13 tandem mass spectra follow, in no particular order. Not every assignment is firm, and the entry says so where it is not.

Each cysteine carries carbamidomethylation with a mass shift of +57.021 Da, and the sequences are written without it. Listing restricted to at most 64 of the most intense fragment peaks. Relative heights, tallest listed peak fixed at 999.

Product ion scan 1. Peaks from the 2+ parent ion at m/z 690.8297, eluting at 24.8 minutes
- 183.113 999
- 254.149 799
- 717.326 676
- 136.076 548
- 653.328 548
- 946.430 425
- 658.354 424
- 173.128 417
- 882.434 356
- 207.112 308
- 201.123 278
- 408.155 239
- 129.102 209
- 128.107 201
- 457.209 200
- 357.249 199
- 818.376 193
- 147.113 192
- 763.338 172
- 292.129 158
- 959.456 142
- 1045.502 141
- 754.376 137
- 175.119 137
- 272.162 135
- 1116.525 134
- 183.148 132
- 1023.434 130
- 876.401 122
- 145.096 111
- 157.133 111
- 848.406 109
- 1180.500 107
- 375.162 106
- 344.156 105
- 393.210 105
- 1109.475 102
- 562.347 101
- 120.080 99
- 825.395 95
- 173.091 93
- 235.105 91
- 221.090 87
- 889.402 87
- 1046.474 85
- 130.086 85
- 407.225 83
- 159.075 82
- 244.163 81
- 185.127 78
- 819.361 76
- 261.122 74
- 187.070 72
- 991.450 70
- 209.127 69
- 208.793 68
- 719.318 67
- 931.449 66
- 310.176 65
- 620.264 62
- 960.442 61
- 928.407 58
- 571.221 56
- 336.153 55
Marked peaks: 147.113 -> y1; 310.176 -> y2; 457.209 -> y3; 620.264 -> y4; 717.326 -> y5; 818.376 -> y6; 889.402 -> y7; 946.430 -> y8; 1109.475 -> y9; 201.123 -> b2; 272.162 -> b3; 129.102 -> y1-H2O; 130.086 -> y1-NH3; 393.210 -> y3-CH4SO; 653.328 -> y5-CH4SO; 754.376 -> y6-CH4SO; 882.434 -> y8-CH4SO; 928.407 -> y8-H2O; 1045.502 -> y9-CH4SO; 183.113 -> b2-H2O; 254.149 -> b3-H2O; 173.128 -> a2; 244.163 -> a3; 145.096 -> internal-TA-CO; 173.091 -> internal-TA; 207.112 -> internal-AY-CO; 221.090 -> internal-YG; 235.105 -> internal-AY; 261.122 -> internal-PY; 292.129 -> internal-AYG; 336.153 -> internal-TAY; 408.155 -> internal-PYM[+15.9949]; 571.221 -> internal-PYM[+15.9949]Y; 136.076 -> immonium Y
Peptide candidates:
- VTAYGATPYM[+15.9949]YK (very high, 99%)

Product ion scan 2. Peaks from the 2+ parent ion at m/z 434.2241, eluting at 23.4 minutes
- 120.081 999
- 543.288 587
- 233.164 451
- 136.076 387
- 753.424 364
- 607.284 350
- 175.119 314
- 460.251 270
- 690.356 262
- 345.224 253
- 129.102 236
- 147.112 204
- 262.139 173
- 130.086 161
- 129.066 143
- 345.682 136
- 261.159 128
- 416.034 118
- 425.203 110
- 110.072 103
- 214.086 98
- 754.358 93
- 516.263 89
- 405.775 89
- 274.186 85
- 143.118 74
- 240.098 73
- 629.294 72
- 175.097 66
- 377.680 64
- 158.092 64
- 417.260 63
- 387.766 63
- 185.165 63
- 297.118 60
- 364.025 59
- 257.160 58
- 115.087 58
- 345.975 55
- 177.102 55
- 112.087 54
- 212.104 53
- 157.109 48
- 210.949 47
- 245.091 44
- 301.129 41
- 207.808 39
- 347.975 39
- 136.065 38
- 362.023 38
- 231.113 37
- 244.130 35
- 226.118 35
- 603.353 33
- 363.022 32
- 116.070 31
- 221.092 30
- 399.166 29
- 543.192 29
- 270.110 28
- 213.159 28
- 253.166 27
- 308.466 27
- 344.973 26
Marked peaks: 175.119 -> y1; 274.186 -> y2; 345.224 -> y3; 460.251 -> y4; 607.284 -> y5; 754.358 -> y6; 377.680 -> y6++; 261.159 -> b2; 157.109 -> y1-H2O; 158.092 -> y1-NH3; 257.160 -> y2-NH3; 543.288 -> y5-CH4SO; 690.356 -> y6-CH4SO; 345.682 -> y6-CH4SO++; 233.164 -> a2; 112.087 -> immonium R-NH3; 120.081 -> immonium F
Peptide candidates:
- LFM[+15.9949]DAVR (very high, 99%)

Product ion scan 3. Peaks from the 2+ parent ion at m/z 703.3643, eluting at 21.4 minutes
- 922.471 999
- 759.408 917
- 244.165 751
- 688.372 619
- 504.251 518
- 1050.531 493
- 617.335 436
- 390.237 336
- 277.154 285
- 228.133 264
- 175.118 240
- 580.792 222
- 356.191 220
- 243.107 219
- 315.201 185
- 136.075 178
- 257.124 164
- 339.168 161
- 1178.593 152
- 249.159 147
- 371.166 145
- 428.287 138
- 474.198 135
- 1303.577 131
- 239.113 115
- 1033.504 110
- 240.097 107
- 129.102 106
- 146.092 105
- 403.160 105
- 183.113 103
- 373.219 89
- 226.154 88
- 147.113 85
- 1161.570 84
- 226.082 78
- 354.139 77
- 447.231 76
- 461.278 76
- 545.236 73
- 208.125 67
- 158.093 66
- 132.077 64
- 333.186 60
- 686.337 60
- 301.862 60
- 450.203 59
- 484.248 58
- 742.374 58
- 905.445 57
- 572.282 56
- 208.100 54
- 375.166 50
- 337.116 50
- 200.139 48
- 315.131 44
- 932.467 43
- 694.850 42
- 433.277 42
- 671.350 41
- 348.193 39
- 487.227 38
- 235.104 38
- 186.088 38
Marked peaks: 175.118 -> y1; 333.186 -> y3; 447.231 -> y4; 504.251 -> y5; 617.335 -> y6; 688.372 -> y7; 759.408 -> y8; 922.471 -> y9; 1050.531 -> y10; 1178.593 -> y11; 228.133 -> b2; 356.191 -> b3; 484.248 -> b4; 158.093 -> y1-NH3; 487.227 -> y5-NH3; 671.350 -> y7-NH3; 742.374 -> y8-NH3; 905.445 -> y9-NH3; 1033.504 -> y10-NH3; 1161.570 -> y11-NH3; 580.792 -> y11-H2O++; 339.168 -> b3-NH3; 200.139 -> a2; 694.850 -> precursor-NH3++; 243.107 -> internal-NQ; 257.124 -> internal-QQ; 371.166 -> internal-NQQ; 136.075 -> immonium Y
Peptide candidates:
- INQQYAALGNSAR (very high, 99%)

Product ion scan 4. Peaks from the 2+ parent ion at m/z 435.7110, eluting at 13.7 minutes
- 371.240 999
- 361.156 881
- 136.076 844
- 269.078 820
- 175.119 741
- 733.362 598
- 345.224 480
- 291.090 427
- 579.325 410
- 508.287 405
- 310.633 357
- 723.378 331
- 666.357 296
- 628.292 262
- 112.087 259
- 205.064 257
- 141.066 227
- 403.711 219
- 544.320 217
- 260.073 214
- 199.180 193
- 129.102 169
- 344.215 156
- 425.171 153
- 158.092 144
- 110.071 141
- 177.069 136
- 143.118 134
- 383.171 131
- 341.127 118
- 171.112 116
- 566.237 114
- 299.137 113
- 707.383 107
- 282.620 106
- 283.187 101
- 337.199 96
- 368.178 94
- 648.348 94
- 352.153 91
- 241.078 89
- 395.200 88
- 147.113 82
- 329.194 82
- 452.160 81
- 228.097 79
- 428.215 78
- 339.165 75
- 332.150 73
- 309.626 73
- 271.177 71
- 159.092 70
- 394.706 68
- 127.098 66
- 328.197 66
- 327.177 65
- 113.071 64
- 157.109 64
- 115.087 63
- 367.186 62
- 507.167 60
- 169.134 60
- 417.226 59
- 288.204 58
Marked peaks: 175.119 -> y1; 288.204 -> y2; 345.224 -> y3; 508.287 -> y4; 579.325 -> y5; 666.357 -> y6; 723.378 -> y7; 205.064 -> b2; 157.109 -> y1-H2O; 158.092 -> y1-NH3; 271.177 -> y2-NH3; 328.197 -> y3-NH3; 648.348 -> y6-H2O; 141.066 -> b2-CH4SO; 228.097 -> b3-CH4SO; 299.137 -> b4-CH4SO; 177.069 -> a2; 403.711 -> precursor-CH4SO++; 112.087 -> immonium R-NH3; 136.076 -> immonium Y
Peptide candidates:
- M[+15.9949]GSAYGIR (very high, 99%)

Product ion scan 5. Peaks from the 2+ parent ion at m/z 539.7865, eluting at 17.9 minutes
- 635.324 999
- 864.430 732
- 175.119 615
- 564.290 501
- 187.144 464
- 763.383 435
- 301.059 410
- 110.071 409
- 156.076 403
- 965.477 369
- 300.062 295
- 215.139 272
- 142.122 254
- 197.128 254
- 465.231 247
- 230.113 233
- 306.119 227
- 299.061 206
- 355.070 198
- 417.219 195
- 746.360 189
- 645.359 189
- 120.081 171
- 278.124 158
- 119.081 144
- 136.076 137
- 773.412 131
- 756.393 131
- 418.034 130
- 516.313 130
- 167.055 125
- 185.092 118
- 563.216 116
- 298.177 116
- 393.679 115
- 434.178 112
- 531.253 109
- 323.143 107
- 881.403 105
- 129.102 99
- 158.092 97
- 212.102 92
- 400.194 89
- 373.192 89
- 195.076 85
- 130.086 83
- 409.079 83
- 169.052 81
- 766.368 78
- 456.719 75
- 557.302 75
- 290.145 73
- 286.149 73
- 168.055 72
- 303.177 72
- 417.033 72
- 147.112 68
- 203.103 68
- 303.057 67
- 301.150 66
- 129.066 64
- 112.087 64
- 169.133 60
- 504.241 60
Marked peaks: 175.119 -> y1; 303.177 -> y2; 417.219 -> y3; 564.290 -> y4; 635.324 -> y5; 763.383 -> y6; 864.430 -> y7; 965.477 -> y8; 215.139 -> b2; 158.092 -> y1-NH3; 286.149 -> y2-NH3; 400.194 -> y3-NH3; 746.360 -> y6-NH3; 197.128 -> b2-H2O; 298.177 -> b3-H2O; 187.144 -> a2; 185.092 -> internal-TT-H2O; 203.103 -> internal-TT; 212.102 -> internal-TQ-H2O; 230.113 -> internal-TQ; 301.150 -> internal-TQA; 112.087 -> immonium R-NH3; 120.081 -> immonium F
Peptide candidates:
- ITTQAFNQR (very high, 99%)

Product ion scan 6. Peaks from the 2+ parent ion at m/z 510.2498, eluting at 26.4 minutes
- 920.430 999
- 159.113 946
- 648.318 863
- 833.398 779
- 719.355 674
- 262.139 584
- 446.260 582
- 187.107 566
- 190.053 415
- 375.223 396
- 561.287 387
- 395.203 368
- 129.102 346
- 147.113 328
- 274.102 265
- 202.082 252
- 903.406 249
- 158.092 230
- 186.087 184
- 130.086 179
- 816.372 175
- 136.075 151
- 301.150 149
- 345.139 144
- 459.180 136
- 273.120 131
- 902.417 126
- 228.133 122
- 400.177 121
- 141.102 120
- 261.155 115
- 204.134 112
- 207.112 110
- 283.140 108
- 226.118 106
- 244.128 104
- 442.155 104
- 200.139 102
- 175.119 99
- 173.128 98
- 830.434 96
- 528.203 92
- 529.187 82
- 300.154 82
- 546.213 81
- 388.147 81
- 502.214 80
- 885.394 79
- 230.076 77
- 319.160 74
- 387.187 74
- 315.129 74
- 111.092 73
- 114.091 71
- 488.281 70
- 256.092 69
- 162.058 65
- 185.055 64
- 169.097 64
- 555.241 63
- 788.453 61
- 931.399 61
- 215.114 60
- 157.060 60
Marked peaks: 147.113 -> y1; 261.155 -> y2; 488.281 -> y4; 830.434 -> y7; 190.053 -> b1; 129.102 -> y1-H2O; 130.086 -> y1-NH3; 244.128 -> y2-NH3; 162.058 -> a1
Peptide candidates:
- [+42.0106]-M[+15.9949]DNLNLNK (moderate, 65%)

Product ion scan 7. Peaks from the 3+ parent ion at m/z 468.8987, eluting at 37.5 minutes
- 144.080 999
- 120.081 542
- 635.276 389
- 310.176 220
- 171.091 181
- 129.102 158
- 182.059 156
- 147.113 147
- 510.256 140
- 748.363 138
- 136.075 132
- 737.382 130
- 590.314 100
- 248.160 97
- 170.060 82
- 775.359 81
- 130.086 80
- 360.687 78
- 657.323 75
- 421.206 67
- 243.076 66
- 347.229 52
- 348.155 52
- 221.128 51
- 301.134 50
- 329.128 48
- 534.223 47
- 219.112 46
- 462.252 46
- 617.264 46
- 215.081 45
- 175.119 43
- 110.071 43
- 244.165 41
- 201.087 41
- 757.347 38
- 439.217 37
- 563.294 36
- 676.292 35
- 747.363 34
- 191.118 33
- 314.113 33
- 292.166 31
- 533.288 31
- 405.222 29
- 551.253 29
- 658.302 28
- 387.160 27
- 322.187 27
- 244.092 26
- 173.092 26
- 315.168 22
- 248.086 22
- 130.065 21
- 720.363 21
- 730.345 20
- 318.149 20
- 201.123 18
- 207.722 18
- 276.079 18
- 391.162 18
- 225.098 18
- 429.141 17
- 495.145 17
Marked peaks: 147.113 -> y1; 310.176 -> y2; 439.217 -> y3; 510.256 -> y4; 657.323 -> y5; 405.222 -> b3; 635.276 -> b5; 748.363 -> b6; 129.102 -> y1-H2O; 130.086 -> y1-NH3; 292.166 -> y2-H2O; 421.206 -> y3-H2O; 617.264 -> b5-H2O; 730.345 -> b6-H2O; 221.128 -> a2; 720.363 -> a6; 348.155 -> internal-FAE; 387.160 -> internal-RDD; 120.081 -> immonium F; 136.075 -> immonium Y
Peptide candidates:
- TFRDDLFAEYK (very high, 99%)

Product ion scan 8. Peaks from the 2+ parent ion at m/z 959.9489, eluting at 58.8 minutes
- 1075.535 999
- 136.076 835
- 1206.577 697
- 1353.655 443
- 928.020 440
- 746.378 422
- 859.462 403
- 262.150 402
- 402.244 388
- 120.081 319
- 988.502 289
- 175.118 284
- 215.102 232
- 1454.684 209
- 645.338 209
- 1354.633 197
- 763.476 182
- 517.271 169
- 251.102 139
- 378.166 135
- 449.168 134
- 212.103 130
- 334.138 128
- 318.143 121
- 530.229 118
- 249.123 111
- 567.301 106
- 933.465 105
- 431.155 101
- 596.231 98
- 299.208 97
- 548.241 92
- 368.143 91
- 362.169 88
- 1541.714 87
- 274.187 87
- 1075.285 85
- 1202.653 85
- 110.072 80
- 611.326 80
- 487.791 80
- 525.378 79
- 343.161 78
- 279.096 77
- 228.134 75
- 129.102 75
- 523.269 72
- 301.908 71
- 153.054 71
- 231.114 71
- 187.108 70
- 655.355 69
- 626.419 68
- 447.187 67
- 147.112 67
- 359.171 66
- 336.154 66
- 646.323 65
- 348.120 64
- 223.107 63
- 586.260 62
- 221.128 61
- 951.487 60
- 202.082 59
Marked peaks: 175.118 -> y1; 274.187 -> y2; 402.244 -> y3; 517.271 -> y4; 746.378 -> y6; 859.462 -> y7; 988.502 -> y8; 1075.535 -> y9; 1206.577 -> y10; 1353.655 -> y11; 1454.684 -> y12; 1541.714 -> y13; 215.102 -> b2; 378.166 -> b3; 447.187 -> b4-H2O; 187.108 -> a2; 221.128 -> internal-TF-CO; 223.107 -> internal-YS-CO; 228.134 -> internal-QV; 231.114 -> internal-TF-H2O; 249.123 -> internal-TF; 251.102 -> internal-YS; 279.096 -> internal-DY; 318.143 -> internal-STF-H2O; 336.154 -> internal-STF; 343.161 -> internal-DQV; 348.120 -> internal-MSE; 120.081 -> immonium F; 136.076 -> immonium Y
Peptide candidates:
- VDYSTFMSELTQDQVR (very high, 99%)

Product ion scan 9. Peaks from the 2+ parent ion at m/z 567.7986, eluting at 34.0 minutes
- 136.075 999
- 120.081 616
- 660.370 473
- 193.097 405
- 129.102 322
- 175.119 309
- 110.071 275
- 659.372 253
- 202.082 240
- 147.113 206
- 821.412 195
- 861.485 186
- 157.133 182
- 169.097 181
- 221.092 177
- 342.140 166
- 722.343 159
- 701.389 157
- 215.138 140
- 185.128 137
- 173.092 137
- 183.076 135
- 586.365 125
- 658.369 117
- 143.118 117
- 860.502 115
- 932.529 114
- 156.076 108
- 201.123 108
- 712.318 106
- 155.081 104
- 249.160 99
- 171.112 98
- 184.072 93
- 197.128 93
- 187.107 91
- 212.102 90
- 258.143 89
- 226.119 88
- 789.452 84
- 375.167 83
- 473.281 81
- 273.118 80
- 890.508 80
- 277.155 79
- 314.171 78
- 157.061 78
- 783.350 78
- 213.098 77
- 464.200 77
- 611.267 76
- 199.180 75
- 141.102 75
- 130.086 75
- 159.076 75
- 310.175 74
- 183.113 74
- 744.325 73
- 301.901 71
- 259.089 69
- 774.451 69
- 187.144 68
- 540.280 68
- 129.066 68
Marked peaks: 175.119 -> y1; 473.281 -> y4; 586.365 -> y5; 701.389 -> y6; 221.092 -> b2; 193.097 -> a2; 136.075 -> immonium Y
Peptide candidates:
- GYNVDLIANR (very high, 98%)

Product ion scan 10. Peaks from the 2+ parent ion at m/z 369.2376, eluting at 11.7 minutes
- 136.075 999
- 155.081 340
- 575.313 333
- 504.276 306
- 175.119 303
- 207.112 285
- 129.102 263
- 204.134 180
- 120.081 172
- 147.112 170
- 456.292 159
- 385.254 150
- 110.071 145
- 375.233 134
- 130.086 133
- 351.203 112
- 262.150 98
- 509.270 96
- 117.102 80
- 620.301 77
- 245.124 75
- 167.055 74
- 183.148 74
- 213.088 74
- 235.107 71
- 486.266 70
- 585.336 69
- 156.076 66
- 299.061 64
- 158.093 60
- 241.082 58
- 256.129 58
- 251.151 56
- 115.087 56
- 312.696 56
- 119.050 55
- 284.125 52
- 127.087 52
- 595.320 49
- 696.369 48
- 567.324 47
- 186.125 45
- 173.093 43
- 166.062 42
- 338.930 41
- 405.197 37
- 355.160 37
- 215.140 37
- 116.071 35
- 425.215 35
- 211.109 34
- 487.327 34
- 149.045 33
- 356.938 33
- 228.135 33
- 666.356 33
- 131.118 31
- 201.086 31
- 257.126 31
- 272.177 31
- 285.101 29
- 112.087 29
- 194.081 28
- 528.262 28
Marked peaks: 147.112 -> y1; 487.327 -> y5; 312.696 -> y6++; 251.151 -> b2; 129.102 -> y1-H2O; 130.086 -> y1-NH3; 110.071 -> immonium H
Peptide candidates:
- IHVAVAK (moderate, 75%)

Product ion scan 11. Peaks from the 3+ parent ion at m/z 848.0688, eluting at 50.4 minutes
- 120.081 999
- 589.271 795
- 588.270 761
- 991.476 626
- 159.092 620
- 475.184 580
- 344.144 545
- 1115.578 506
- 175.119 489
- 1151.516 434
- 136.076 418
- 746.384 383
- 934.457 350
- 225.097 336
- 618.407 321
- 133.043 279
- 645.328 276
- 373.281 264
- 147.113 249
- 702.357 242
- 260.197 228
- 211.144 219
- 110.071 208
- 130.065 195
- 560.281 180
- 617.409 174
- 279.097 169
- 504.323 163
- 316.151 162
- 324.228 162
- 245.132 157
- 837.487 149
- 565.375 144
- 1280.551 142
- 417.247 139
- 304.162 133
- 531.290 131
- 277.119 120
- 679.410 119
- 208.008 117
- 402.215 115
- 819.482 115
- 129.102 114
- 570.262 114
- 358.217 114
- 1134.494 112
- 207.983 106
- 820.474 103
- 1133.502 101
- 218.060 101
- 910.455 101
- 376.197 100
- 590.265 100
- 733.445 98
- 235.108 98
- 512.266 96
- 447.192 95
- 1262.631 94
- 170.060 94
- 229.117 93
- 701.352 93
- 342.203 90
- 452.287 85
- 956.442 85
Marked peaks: 175.119 -> y1; 304.162 -> y2; 417.247 -> y3; 531.290 -> y4; 645.328 -> y5; 746.384 -> y6; 934.457 -> y8; 991.476 -> y9; 1151.516 -> y10; 1280.551 -> y11; 211.144 -> b2; 324.228 -> b3; 565.375 -> b5; 679.410 -> b6; 837.487 -> b8; 1115.578 -> b10; 1262.631 -> b11; 1133.502 -> y10-H2O; 1134.494 -> y10-NH3; 819.482 -> b8-H2O; 218.060 -> internal-CG; 277.119 -> internal-FE; 279.097 -> internal-YD; 452.287 -> internal-PLLQ; 120.081 -> immonium F; 133.043 -> immonium C(cam); 136.076 -> immonium Y
Peptide candidates:
- IPLLQNGTYDFECGSTTNNLER (very high, 99%)

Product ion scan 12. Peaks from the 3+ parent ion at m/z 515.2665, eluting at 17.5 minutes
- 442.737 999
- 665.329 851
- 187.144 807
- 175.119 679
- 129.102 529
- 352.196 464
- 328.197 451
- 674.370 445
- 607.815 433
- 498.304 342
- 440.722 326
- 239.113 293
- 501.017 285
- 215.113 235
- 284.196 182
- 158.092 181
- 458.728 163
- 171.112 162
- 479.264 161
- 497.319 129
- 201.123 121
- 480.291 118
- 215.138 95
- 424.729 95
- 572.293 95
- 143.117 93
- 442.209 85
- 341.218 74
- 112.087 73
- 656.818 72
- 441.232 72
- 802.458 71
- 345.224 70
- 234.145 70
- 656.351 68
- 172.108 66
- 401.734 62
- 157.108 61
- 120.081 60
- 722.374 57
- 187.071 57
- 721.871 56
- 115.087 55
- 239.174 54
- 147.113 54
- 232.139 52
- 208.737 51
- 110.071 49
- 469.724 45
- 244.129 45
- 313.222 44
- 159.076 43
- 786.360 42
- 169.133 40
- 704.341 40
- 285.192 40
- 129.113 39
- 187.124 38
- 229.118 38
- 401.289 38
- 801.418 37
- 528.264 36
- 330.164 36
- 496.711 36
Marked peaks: 175.119 -> y1; 801.418 -> y7; 479.264 -> y8++; 572.293 -> y10++; 607.815 -> y11++; 665.329 -> y12++; 721.871 -> y13++; 215.138 -> b2; 330.164 -> b3; 157.108 -> y1-H2O; 158.092 -> y1-NH3; 528.264 -> y9-NH3++; 656.818 -> y12-NH3++; 187.144 -> a2; 112.087 -> immonium R-NH3; 129.113 -> immonium R; 722.374 -> y13++ isotope
Peptide candidates:
- TLDAADREQANLAR (very high, 99%)

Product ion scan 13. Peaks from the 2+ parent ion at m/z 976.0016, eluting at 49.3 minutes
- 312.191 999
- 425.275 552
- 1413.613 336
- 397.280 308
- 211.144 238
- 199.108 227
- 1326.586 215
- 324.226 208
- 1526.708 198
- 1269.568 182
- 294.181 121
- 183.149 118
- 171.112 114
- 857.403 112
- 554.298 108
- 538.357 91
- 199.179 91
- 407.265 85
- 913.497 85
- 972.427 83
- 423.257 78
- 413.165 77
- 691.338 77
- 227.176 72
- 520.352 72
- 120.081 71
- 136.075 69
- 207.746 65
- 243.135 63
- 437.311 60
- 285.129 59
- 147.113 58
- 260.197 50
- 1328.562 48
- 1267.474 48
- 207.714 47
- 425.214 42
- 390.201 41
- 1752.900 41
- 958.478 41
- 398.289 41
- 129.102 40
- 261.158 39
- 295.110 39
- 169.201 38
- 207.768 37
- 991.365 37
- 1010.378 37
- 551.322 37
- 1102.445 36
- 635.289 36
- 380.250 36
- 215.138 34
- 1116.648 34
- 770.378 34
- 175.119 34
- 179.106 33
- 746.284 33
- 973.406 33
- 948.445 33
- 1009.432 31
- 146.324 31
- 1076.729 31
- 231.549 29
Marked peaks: 147.113 -> y1; 260.197 -> y2; 423.257 -> y3; 554.298 -> y4; 770.378 -> y6; 857.403 -> y7; 972.427 -> y8; 1269.568 -> y11; 635.289 -> y11++; 1326.586 -> y12; 1413.613 -> y13; 1526.708 -> y14; 1752.900 -> y16; 199.108 -> b2; 312.191 -> b3; 425.275 -> b4; 538.357 -> b5; 129.102 -> y1-H2O; 294.181 -> b3-H2O; 407.265 -> b4-H2O; 520.352 -> b5-H2O; 171.112 -> a2; 397.280 -> a4; 183.149 -> internal-PL-CO; 199.179 -> internal-LI-CO; 211.144 -> internal-PL; 227.176 -> internal-LI; 295.110 -> internal-MY; 324.226 -> internal-PLI; 413.165 -> internal-PAED; 437.311 -> internal-PLII; 136.075 -> immonium Y
Peptide candidates:
- TPLIISGPAEDSSEMYIK (high, 90%)

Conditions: Proteolysis was carried out with trypsin. Mass spectrometer Q Exactive, fragmentation HCD.